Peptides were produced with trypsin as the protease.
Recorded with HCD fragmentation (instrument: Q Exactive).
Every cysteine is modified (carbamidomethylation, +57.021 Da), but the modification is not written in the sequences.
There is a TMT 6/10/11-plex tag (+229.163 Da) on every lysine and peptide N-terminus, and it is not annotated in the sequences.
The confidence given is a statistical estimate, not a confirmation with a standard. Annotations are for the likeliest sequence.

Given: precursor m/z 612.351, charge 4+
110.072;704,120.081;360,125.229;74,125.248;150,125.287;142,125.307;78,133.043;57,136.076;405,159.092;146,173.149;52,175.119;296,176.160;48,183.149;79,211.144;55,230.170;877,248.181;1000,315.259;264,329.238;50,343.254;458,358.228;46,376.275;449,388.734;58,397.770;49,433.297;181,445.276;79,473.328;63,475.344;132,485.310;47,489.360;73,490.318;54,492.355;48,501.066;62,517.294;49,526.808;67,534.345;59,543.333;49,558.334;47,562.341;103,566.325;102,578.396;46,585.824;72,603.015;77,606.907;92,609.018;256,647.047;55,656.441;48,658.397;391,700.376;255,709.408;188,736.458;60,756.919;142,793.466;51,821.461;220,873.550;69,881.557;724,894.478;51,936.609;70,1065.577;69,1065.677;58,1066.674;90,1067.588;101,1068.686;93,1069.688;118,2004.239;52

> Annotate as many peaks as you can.
175.119 y1 +R, 873.550 y5, 517.294 y6²⁺ +C, 585.824 y7²⁺ +H, 700.376 y10²⁺ +GAT, 756.919 y11²⁺ +L, 343.254 b1 +L, 658.397 b4 +SLD, 821.461 b5 +Y, 315.259 a1, 793.466 a5, 110.072 immonium H, 120.081 immonium F, 133.043 immonium C(cam), 136.076 immonium Y, 230.170 tag ion

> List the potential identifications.
LSLDYILGATHCPKPFR, 0.90

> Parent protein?
Uncharacterized protein (A0A8C5AD05), residues 548 to 564; the same sequence is also encoded elsewhere (other genes: 7).

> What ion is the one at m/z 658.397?
m/z 658.397 is b4: the first 4 residues (LSLD), charge 1+.

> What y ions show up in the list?
y1, y5, y6, y7, y10 and y11.